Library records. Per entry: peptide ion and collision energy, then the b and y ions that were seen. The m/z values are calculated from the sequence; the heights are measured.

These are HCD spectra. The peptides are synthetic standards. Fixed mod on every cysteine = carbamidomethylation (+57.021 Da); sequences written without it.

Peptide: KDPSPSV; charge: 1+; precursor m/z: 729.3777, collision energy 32
"205.118","4" y2
"244.129","15" b2
"302.171","100" y3
"341.182","6" b3
"389.203","16" y4
"428.214","47" b4
"486.256","63" y5
"525.267","7" b5
"601.283","11" y6
"612.299","5" b6

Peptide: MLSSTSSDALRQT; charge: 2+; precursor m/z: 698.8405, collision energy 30
"120.066","7" y1
"245.132","55" b2
"248.124","4" y2
"332.164","22" b3
"404.225","18" y3
"517.309","8" y4
"588.346","23" y5
"633.320","3" y12 2+
"703.373","16" y6
"790.405","32" y7
"877.437","59" y8
"978.485","31" y9
"1065.517","36" y10
"1149.557","7" b11
"1152.549","100" y11
"1265.633","10" y12

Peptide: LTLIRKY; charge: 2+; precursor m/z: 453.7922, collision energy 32
"182.081","4" y1
"215.139","22" b2
"290.184","2" y4 2+
"310.176","3" y2
"346.726","21" y5 2+
"397.250","25" y6 2+
"466.277","14" y3
"579.361","46" y4
"692.445","100" y5
"725.503","2" b6
"793.493","78" y6

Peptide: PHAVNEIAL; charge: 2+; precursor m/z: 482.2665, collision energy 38
"132.102","60" y1
"203.139","41" y2
"235.119","78" b2
"260.137","3" b5 2+
"306.156","32" b3
"324.659","5" b6 2+
"405.224","27" b4
"519.267","28" b5
"648.310","100" b6
"761.394","11" b7
"832.431","3" b8

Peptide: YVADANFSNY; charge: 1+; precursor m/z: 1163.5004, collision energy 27
"182.081","2" y1
"263.139","58" b2
"296.124","28" y2
"334.176","27" b3
"383.156","32" y3
"449.203","70" b4
"520.240","56" b5
"530.225","28" y4
"634.283","78" b6
"644.267","24" y5
"715.305","10" y6
"781.352","100" b7
"830.332","6" y7
"868.384","22" b8
"901.369","14" y8
"982.427","14" b9
"1000.437","3" y9

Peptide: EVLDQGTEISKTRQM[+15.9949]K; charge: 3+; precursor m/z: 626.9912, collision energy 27
"147.113","1" y1
"229.118","34" b2
"342.202","2" b3
"447.745","3" y7 2+
"457.229","2" b4
"504.287","3" y8 2+
"568.808","3" y9 2+
"578.308","1" y4
"619.332","7" y10 2+
"647.843","59" y11 2+
"679.356","2" y5
"711.872","39" y12 2+
"769.386","86" y13 2+
"825.928","100" y14 2+
"875.462","1" y15 2+
"894.483","2" y7
"1007.567","1" y8

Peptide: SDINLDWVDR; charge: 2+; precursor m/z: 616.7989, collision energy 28
"175.119","12" y1
"203.066","20" b2
"290.146","16" y2
"316.150","17" b3
"389.214","19" y3
"402.206","2" y6 2+
"430.193","23" b4
"459.227","2" y7 2+
"515.769","9" y8 2+
"543.277","12" b5
"575.294","47" y4
"658.304","3" b6
"690.321","98" y5
"803.405","59" y6
"844.384","1" b7
"917.448","100" y7
"1030.532","16" y8
"1145.559","1" y9

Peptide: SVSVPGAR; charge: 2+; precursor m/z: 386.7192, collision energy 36
"175.119","30" y1
"187.108","37" b2
"200.619","12" y4 2+
"246.156","3" y2
"274.140","10" b3
"303.178","8" y3
"400.230","94" y4
"499.299","8" y5
"586.331","100" y6

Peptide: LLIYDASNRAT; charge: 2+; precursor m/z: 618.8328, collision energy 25
"120.066","1" y1
"191.103","1" y2
"227.175","75" b2
"340.259","23" b3
"347.204","2" y3
"449.207","4" y8 2+
"461.247","5" y4
"503.323","3" b4
"505.749","19" y9 2+
"523.785","5" b9 2+
"548.279","16" y5
"559.304","3" b10 2+
"562.291","3" y10 2+
"618.350","20" b5
"619.316","39" y6
"689.387","2" b6
"734.343","51" y7
"897.406","100" y8
"1010.490","63" y9
"1046.563","2" b9
"1123.574","5" y10

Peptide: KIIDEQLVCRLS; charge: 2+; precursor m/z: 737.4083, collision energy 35
"242.186","22" b2
"355.270","18" b3
"375.235","11" y3
"470.297","13" b4
"535.266","33" y4
"628.345","16" b10 2+
"634.334","38" y5
"684.887","7" b11 2+
"727.398","4" b6
"747.418","36" y6
"840.483","4" b7
"875.477","36" y7
"939.551","4" b8
"1004.519","60" y8
"1099.582","4" b9
"1119.546","73" y9
"1232.630","100" y10
"1345.714","22" y11

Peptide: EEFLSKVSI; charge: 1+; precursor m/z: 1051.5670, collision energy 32
"259.092","56" b2
"318.202","3" y3
"406.161","100" b3
"446.297","26" y4
"519.245","30" b4
"533.329","25" y5
"606.277","26" b5
"646.413","7" y6
"734.372","16" b6
"793.482","4" y7
"833.440","98" b7
"920.472","21" b8

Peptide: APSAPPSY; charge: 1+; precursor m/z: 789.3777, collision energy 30
"256.129","3" b3
"327.166","3" b4
"424.219","6" b5
"463.219","100" y4
"534.256","5" y5
"608.304","2" b7
"718.341","3" y7

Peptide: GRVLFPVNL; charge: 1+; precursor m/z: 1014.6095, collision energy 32
"214.130","15" b2
"246.145","28" y2
"313.198","21" b3
"426.282","18" b4
"442.266","100" y4
"573.351","54" b5
"589.334","33" y5
"883.515","44" b8